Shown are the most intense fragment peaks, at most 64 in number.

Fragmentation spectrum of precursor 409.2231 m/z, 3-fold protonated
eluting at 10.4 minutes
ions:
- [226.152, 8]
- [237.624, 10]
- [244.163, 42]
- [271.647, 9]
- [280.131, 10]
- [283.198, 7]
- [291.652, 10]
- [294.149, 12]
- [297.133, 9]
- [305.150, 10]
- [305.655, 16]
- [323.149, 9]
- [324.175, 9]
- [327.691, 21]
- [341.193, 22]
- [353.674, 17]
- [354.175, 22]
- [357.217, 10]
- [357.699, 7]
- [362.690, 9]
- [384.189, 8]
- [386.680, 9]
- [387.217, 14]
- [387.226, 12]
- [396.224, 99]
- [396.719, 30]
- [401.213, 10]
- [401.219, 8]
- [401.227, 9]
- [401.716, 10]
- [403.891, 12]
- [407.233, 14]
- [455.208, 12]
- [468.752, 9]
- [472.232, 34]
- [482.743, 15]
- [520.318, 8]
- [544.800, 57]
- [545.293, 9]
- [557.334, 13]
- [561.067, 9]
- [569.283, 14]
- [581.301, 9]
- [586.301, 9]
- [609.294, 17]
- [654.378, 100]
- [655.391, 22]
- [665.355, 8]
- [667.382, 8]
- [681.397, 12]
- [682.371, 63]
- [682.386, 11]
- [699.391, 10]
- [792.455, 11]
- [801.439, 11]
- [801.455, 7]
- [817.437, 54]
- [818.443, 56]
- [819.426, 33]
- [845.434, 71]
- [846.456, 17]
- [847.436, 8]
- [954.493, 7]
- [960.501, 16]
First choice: HPSRMPIYPK (99%)
Modified residues: none | Chemical formula: C56H88N16O13S | Bonds covered: 5 of 9 | Precursor neutral mass: 1224.647 Da
Explained peaks: y2 (244.16) | b5++ (305.15) | b6++ (353.67) | b7-H2O++ (401.21) | b7-H2O++ 13C (401.72) | y3 (407.23) | b8-H2O++ (482.74) | y4 (520.32) | y9++ (544.80) | a5 (581.30) | b5 (609.29) | b7 (819.43)

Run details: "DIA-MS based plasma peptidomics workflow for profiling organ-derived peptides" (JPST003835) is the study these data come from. The sample was prepared from Mus musculus. Sample details: material: pancreas; extract: endogenous peptide extract. Data were acquired on peptides that had not been treated with a protease. Tandem mass spectra were obtained on timsTOF HT.